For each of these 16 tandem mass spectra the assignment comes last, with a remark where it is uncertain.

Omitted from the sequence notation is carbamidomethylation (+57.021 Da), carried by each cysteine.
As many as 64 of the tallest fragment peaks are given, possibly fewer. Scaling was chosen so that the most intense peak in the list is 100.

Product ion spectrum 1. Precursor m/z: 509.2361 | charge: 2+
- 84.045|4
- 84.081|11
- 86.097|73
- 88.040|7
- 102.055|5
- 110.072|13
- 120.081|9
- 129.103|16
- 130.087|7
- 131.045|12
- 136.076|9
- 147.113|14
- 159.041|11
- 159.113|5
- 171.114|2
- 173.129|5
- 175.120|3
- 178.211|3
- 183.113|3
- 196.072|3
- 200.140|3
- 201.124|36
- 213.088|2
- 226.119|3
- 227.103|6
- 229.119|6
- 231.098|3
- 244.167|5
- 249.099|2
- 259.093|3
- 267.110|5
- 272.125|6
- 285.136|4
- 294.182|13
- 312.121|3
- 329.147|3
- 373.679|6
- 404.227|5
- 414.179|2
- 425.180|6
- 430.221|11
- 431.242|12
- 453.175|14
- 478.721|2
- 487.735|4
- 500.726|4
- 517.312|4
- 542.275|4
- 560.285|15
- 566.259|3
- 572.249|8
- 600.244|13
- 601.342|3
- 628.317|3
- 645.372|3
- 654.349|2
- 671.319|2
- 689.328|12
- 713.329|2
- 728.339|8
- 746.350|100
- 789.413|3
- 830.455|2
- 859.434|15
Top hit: [+42.0106]-DLGEEHFK isolated at M+1 (very likely, 90%)
Peaks accounted for:
imm E-H2O	84.045
imm K-NH3	84.081
imm L/I	86.097
imm D	88.040
imm E	102.055
imm H	110.072
imm F	120.081
y1-H2O	129.103
y1-NH3	130.087
y1	147.113
int. LG	171.114
int. EE-CO	231.098
int. EH-H2O	249.099
int. EE	259.093
int. EH	267.110
int. HF	285.136
y2	294.182
y6(2+)	373.679
int. EHF	414.179
y7(2+)	430.221
y3	431.242
int. GEEH	453.175
y4-H2O	542.275
y4	560.285
y5-H2O	671.319
y5	689.328
y6-H2O	728.339
y6	746.350
y7	859.434

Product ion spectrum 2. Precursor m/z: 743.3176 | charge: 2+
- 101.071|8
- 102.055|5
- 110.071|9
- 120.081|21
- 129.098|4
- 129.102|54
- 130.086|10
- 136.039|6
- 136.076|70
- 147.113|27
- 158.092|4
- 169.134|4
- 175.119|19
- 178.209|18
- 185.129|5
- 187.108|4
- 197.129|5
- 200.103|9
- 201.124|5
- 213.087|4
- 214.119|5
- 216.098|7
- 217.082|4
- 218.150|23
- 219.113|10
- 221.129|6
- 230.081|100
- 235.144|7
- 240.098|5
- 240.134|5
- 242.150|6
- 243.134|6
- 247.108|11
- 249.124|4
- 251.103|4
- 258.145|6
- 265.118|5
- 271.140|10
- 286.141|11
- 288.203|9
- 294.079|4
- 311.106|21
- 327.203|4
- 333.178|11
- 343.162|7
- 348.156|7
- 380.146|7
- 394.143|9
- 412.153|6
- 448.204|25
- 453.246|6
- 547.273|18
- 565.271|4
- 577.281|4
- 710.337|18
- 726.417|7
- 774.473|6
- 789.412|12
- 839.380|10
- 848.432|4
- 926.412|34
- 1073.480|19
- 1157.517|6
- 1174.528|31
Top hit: YM[+15.9949]TFSEYVDDAK isolated at M+1 (near certain, 99%)
Peaks accounted for:
imm E	102.055
imm F	120.081
y1-H2O	129.102
y1-NH3	130.086
imm Y	136.076
y1	147.113
y2-NH3	201.124
int. SE	217.082
y2	218.150
int. TF-CO	221.129
b2-CH4SO	247.108
int. TF	249.124
b2	311.106
y3	333.178
b3-CH4SO	348.156
int. SEY	380.146
b3-H2O	394.143
b3	412.153
y4	448.204
y5	547.273
y6	710.337
y7	839.380
y8	926.412
y9	1073.480
y10	1174.528

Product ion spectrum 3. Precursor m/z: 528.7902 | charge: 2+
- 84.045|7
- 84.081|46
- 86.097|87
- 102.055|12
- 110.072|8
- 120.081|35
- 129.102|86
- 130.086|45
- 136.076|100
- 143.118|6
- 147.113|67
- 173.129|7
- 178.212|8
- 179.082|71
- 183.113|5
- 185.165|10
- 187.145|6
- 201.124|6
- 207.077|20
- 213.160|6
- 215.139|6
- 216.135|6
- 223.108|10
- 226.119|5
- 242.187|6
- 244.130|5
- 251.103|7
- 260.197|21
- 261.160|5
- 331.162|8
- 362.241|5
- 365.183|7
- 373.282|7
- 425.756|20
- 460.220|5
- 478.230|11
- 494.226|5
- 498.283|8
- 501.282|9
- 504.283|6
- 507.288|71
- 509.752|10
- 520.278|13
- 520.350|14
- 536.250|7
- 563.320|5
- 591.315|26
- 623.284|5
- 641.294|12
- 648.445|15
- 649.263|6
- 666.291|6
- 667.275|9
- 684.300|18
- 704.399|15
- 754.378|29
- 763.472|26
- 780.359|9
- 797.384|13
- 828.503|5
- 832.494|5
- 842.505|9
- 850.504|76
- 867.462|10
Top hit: [+42.0106]-YSN[+0.9840]KFIIK isolated at M+1 (very likely, 90%)
Peaks accounted for:
imm K-NH3	84.081
imm L/I	86.097
imm F	120.081
y1-H2O	129.102
y1-NH3	130.086
imm Y	136.076
y1	147.113
int. N[+0.9840]K-CO	216.135
y2-H2O	242.187
int. N[+0.9840]K	244.130
y2	260.197
int. FI	261.160
int. SN[+0.9840]K	331.162
y3	373.282
y7(2+)	425.756
int. SN[+0.9840]KF	478.230
int. N[+0.9840]KFI	504.283
y4	520.350
y5	648.445
y6	763.472
y7-H2O	832.494
y7	850.504

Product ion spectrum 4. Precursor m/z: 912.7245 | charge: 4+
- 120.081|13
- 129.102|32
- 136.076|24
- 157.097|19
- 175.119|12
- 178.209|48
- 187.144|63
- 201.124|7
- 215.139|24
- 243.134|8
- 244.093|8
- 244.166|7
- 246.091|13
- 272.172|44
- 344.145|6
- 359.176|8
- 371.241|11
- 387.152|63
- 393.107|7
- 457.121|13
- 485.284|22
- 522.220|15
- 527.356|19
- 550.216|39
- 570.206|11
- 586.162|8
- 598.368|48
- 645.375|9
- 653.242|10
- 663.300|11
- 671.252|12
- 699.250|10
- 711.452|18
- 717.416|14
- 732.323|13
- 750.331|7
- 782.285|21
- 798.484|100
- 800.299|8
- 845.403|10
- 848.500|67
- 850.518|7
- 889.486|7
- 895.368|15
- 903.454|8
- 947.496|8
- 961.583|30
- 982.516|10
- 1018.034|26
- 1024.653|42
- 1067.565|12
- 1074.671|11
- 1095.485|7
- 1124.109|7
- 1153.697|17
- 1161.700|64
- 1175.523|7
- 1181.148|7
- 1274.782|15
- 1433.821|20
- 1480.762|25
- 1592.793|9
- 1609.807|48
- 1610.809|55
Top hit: none found

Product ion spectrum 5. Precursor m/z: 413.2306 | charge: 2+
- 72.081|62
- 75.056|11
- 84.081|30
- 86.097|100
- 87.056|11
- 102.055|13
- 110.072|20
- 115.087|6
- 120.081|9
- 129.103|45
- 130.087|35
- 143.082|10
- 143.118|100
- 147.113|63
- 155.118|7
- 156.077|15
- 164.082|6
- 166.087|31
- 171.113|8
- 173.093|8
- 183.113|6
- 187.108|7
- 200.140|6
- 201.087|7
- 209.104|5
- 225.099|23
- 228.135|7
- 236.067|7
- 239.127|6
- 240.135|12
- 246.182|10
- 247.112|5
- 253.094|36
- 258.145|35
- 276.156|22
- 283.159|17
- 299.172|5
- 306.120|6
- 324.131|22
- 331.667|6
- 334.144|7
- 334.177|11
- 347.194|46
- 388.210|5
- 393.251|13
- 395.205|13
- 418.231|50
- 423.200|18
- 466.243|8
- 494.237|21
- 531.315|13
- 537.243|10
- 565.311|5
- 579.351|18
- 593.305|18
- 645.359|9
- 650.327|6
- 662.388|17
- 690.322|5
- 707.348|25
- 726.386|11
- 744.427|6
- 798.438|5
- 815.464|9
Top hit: VM[+15.9949]SVFVK (near certain, 99%)
Peaks accounted for:
imm V	72.081
imm K-NH3	84.081
imm F	120.081
y1-H2O	129.103
y1-NH3	130.087
y1	147.113
b2-CH4SO	183.113
y2	246.182
b2	247.112
b3	334.144
y3	393.251
y5	579.351
y6-CH4SO	662.388
y6	726.386

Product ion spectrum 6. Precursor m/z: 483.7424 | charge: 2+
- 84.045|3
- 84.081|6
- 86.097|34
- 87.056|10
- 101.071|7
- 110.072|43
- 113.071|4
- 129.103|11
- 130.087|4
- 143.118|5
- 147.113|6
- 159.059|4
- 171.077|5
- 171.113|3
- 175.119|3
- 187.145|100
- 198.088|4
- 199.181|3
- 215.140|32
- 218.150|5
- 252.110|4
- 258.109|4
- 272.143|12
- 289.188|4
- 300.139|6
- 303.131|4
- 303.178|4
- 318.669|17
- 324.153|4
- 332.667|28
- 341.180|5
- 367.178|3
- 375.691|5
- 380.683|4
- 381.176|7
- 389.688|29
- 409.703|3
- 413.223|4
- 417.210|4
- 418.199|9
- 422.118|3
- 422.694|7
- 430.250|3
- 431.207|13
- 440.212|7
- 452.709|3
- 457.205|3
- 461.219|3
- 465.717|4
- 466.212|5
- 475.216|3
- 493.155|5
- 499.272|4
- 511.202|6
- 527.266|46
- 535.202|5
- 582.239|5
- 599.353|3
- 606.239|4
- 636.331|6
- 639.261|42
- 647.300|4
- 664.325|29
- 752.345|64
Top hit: no peptide assigned

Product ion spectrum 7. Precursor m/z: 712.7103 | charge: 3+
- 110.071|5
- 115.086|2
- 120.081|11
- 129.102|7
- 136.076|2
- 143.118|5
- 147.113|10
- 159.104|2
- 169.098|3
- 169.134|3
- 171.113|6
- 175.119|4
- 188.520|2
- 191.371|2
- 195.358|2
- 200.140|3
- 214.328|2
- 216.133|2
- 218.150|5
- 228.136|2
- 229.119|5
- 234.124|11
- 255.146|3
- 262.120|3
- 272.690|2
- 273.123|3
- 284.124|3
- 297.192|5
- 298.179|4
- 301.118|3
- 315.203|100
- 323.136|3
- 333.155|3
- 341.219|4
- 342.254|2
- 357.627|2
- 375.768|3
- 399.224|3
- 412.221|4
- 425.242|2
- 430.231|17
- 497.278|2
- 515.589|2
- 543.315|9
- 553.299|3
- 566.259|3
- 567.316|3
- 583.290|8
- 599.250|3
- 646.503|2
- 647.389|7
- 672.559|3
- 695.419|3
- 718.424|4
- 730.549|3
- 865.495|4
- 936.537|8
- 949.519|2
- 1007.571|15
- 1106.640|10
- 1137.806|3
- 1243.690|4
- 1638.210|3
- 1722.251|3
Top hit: NFAM[+15.9949]DLALHVAAFAPVYLR isolated at M+1 (near certain, 99%)
Peaks accounted for:
imm H	110.071
imm F	120.081
imm Y	136.076
y1	175.119
a2	234.124
b2	262.120
b3	333.155
y5	647.389
y6	718.424
y7	865.495
y8	936.537
y9	1007.571
y10	1106.640
y11	1243.690

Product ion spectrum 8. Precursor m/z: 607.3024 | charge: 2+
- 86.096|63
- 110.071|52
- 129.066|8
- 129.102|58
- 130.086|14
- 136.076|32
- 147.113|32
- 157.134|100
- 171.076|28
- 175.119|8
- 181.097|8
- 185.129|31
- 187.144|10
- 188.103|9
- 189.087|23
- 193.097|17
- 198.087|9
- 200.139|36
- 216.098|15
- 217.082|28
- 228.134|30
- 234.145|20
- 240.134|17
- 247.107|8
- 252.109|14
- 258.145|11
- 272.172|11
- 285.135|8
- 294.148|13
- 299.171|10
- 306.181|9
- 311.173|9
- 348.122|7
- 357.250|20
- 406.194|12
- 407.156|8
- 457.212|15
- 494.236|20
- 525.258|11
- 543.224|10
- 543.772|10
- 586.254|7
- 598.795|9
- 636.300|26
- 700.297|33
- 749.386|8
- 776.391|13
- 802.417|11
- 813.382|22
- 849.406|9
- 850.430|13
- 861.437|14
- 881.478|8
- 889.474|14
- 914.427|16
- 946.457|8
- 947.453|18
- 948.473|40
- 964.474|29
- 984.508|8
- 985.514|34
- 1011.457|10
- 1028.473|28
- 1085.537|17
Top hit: AINTINEYM[+15.9949]K isolated at M+1 (near certain, 99%)
Peaks accounted for:
imm L/I	86.096
y1-H2O	129.102
y1-NH3	130.086
imm Y	136.076
y1	147.113
a2	157.134
b2	185.129
y2	294.148
b3	299.171
int. NEY	407.156
y3	457.212
y4	586.254
y5-CH4SO	636.300
y5	700.297
y6-CH4SO	749.386
y6	813.382
y7-CH4SO	850.430
y7	914.427
y8-CH4SO	964.474
y8	1028.473

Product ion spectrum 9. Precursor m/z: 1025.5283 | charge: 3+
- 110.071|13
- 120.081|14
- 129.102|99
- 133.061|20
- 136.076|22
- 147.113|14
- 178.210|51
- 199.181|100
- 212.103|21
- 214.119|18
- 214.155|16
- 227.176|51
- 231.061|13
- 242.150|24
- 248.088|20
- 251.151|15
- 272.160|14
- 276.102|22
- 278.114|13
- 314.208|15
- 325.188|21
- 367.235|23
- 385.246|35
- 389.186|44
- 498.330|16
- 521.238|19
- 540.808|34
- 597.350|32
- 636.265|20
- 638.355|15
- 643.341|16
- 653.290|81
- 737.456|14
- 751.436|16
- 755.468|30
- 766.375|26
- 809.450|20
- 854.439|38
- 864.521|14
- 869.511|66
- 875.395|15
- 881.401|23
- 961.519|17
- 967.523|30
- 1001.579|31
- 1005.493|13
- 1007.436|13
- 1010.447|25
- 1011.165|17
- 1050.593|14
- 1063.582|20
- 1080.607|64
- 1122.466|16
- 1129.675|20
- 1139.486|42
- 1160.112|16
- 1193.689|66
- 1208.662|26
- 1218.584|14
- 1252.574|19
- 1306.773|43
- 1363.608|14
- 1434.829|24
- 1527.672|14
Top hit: IISALKENPNILQIM[+15.9949]QIEEDIKNYDN (near certain, 99%)
Peaks accounted for:
y1	133.061
imm Y	136.076
a2	199.181
int. NP	212.103
int. LQ-CO	214.155
b2	227.176
y2-NH3	231.061
int. LQ	242.150
y2	248.088
int. ISA	272.160
int. M[+15.9949]Q	276.102
int. NY	278.114
b3	314.208
int. PNI	325.188
b4-H2O	367.235
b4	385.246
int. QIM[+15.9949]	389.186
b5	498.330
int. KNYD	521.238
b10(2+)	540.808
b11(2+)	597.350
y5-NH3	636.265
y5	653.290
b7-H2O	737.456
b7	755.468
y6	766.375
b8	869.511
y7	881.401
y8	1010.447
b10-NH3	1063.582
b10	1080.607
y9-NH3	1122.466
y9	1139.486
b11	1193.689
y10	1252.574
b12	1306.773
y11-NH3	1363.608
b13	1434.829
y12	1527.672

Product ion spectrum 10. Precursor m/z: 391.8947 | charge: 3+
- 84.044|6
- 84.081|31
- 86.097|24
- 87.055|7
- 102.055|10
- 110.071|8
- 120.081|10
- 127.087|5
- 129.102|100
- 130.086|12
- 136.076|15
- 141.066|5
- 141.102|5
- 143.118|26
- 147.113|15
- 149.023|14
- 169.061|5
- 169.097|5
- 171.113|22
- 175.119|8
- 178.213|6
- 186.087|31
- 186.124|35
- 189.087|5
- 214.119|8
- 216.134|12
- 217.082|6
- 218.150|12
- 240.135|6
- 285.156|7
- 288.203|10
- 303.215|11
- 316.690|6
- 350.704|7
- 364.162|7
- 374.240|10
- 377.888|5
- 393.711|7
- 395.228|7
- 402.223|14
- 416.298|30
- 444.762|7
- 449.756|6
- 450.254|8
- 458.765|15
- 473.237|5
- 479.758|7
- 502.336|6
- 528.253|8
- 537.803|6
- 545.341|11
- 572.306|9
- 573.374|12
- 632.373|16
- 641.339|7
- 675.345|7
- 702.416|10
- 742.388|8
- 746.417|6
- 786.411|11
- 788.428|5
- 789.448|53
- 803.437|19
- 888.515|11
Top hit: [+42.0106]-SKLGNSEIRK (very likely, 90%)
Peaks accounted for:
imm E-H2O	84.044
imm K-NH3	84.081
imm L/I	86.097
imm N	87.055
a1	102.055
y1-H2O	129.102
y1-NH3	130.086
y1	147.113
b2-H2O	240.135
int. LGN	285.156
y2	303.215
y5(2+)	316.690
y7-NH3(2+)	393.711
y7(2+)	402.223
y3	416.298
y8-H2O(2+)	449.756
y8-NH3(2+)	450.254
y8(2+)	458.765
y4	545.341
y5	632.373
y6	746.417
y7-NH3	786.411
y7	803.437

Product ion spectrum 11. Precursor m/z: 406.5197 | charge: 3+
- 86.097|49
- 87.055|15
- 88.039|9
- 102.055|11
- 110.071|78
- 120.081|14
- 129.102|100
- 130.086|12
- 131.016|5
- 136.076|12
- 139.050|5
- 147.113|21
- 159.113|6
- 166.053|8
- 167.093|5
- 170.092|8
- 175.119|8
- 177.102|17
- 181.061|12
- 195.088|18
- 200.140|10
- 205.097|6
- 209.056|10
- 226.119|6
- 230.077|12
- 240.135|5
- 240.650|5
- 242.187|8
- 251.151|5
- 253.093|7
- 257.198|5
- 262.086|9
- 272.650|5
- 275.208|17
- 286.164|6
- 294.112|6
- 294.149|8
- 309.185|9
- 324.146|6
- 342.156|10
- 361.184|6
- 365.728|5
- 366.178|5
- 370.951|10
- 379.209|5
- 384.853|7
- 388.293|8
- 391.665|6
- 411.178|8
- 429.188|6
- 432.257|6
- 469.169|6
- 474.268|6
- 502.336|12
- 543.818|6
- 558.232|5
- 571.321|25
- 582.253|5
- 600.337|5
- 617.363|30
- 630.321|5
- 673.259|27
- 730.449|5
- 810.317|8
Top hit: HGFSEDHIKM[+15.9949] isolated at M+1 (near certain, 99%)
Peaks accounted for:
imm L/I	86.097
imm D	88.039
imm E	102.055
imm H	110.071
imm F	120.081
y1	166.053
a2	167.093
b2	195.088
y4-CH4SO(2+)	240.650
y4(2+)	272.650
y2	294.149
b3-H2O	324.146
b3	342.156
int. DHI	366.178
prec-CH4SO(3+)	384.853
b4-H2O	411.178
b4	429.188
int. SEDH	469.169
b5	558.232
b6	673.259
b7	810.317

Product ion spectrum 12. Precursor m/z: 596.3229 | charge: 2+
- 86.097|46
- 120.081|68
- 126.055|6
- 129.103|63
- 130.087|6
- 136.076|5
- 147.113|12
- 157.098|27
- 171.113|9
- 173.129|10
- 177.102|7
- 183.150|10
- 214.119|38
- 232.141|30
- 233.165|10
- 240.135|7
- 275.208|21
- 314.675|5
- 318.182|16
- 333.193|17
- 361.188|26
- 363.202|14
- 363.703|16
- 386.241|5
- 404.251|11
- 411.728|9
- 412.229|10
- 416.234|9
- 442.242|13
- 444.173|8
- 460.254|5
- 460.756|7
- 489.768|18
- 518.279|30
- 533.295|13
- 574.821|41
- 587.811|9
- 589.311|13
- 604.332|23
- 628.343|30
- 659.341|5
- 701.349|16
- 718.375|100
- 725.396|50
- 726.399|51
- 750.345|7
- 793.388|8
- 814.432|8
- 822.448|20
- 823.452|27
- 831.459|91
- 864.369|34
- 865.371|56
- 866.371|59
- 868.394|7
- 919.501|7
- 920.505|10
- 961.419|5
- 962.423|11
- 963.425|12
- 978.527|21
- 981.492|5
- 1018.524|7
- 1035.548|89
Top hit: [+42.0106]-LGFINAEEKK isolated at M+1 (very likely, 90%)
Peaks accounted for:
imm L/I	86.097
imm F	120.081
y1-H2O	129.103
y1-NH3	130.087
y1	147.113
y2	275.208
int. GFI	318.182
y3-H2O	386.241
y3	404.251
y7(2+)	416.234
int. NAEE	444.173
y8(2+)	489.768
y9(2+)	518.279
y4	533.295
y5	604.332
y6-NH3	701.349
y6	718.375
y7-NH3	814.432
y7	831.459
y8	978.527
y9-NH3	1018.524
y9	1035.548

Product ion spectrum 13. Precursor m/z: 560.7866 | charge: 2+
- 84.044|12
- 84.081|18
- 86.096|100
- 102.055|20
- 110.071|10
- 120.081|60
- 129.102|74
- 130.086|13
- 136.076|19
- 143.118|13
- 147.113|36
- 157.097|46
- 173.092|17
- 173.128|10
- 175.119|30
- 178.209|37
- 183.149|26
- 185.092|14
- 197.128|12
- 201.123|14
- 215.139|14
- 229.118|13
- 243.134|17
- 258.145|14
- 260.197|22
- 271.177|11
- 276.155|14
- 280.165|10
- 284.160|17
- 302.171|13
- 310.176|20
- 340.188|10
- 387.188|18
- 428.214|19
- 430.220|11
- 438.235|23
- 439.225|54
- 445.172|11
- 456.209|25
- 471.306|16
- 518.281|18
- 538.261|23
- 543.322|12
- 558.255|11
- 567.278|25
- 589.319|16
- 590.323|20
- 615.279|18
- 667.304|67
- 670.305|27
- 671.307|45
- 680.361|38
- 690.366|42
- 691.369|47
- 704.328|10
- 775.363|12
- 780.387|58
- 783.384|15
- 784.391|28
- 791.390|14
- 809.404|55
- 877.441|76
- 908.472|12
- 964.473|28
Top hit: [+42.0106]-LSPLEEFSR isolated at M+1 (very likely, 90%)
Peaks accounted for:
imm E-H2O	84.044
imm L/I	86.096
imm E	102.055
imm F	120.081
y1	175.119
a2	215.139
b2	243.134
b3	340.188
y7-H2O(2+)	430.220
y7(2+)	439.225
y4	538.261
y5	667.304
y6	780.387
y7	877.441
y8	964.473

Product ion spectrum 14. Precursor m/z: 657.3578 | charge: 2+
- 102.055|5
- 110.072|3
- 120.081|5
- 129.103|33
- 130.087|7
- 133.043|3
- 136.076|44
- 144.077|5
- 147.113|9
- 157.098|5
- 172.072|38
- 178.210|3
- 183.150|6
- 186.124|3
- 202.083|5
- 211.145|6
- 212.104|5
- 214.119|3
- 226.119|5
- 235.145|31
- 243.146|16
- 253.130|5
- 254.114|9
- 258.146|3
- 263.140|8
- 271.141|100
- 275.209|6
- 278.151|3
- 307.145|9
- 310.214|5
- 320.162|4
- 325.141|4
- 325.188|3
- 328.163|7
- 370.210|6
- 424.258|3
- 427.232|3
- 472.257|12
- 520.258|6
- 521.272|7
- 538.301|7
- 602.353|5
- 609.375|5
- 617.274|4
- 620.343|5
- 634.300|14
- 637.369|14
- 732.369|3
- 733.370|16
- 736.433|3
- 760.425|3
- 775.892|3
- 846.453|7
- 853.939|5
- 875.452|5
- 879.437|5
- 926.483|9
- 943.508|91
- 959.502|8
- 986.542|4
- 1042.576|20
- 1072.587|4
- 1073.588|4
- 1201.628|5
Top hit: NGVVPLVNNVCK isolated at M+1 (near certain, 99%)
Peaks accounted for:
y1-H2O	129.103
y1-NH3	130.087
imm C(cam)	133.043
a2	144.077
y1	147.113
int. GV	157.098
b2	172.072
int. PL-CO	183.150
int. VN-CO	186.124
int. PL	211.145
int. VN	214.119
a3	243.146
b3-H2O	253.130
b3-NH3	254.114
b3	271.141
y2	307.145
int. VPL	310.214
int. VNN	328.163
b4	370.210
int. PLVN	424.258
int. VNNV	427.232
y8(2+)	472.257
y4	520.258
int. PLVNN	538.301
y5-NH3	617.274
y5	634.300
int. PLVNNV	637.369
y6	733.370
y7	846.453
y8-NH3	926.483
y8	943.508
y9	1042.576

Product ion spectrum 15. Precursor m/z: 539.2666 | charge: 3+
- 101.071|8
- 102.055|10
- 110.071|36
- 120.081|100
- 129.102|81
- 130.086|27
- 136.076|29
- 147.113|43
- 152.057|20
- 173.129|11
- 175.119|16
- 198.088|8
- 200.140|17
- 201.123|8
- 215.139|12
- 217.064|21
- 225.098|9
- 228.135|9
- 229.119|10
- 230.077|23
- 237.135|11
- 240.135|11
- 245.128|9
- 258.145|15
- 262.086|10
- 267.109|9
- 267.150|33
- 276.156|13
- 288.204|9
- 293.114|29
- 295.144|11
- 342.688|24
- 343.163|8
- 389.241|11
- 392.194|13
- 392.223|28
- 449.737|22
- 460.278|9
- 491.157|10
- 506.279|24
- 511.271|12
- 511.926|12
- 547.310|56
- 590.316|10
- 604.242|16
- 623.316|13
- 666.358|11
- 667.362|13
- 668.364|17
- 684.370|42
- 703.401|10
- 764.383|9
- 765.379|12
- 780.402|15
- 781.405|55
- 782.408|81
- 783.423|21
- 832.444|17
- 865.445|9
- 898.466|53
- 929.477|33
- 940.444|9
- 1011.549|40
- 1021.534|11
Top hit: M[+15.9949]NDNIIDVHSALEK isolated at M+1 (near certain, 99%)
Peaks accounted for:
imm E	102.055
imm H	110.071
y1-H2O	129.102
y1-NH3	130.086
y1	147.113
b2-CH4SO	198.088
y2-H2O	258.145
b2	262.086
y2	276.156
y6(2+)	342.688
int. DNI	343.163
y3	389.241
y7(2+)	392.223
y8(2+)	449.737
y4	460.278
b4	491.157
y9(2+)	506.279
y5	547.310
b5	604.242
y6-H2O	666.358
y6-H2O iso1	667.362
y6	684.370
y8	898.466
y9	1011.549

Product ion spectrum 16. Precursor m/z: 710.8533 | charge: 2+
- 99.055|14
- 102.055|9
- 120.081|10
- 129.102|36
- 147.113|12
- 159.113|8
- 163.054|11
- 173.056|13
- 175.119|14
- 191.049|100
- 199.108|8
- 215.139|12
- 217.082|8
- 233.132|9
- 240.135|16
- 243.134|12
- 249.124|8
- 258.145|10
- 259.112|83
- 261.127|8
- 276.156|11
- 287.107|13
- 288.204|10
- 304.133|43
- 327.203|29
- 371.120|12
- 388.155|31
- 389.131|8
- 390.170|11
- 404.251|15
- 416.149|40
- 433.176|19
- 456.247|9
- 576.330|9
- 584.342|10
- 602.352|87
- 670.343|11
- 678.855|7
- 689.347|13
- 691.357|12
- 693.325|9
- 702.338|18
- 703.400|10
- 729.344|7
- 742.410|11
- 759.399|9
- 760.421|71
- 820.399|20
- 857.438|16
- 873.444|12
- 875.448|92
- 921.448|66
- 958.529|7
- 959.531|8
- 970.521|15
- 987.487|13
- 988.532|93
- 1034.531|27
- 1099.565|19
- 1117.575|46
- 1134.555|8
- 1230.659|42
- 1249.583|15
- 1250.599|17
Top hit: [+42.0106]-M[+15.9949]LELDGTPTKEK isolated at M+1 (near certain, 99%)
Peaks accounted for:
imm E	102.055
y1-H2O	129.102
y1	147.113
y2-H2O	258.145
y2	276.156
int. PTK	327.203
y3	404.251
int. PTKE	456.247
y5-H2O	584.342
y5	602.352
y6	703.400
y7-H2O	742.410
y7	760.421
y8-H2O	857.438
y8	875.448
y9-H2O	970.521
y9	988.532
y10-H2O	1099.565
y10	1117.575
y11	1230.659

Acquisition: Sampled organism(s): Borreliella burgdorferi. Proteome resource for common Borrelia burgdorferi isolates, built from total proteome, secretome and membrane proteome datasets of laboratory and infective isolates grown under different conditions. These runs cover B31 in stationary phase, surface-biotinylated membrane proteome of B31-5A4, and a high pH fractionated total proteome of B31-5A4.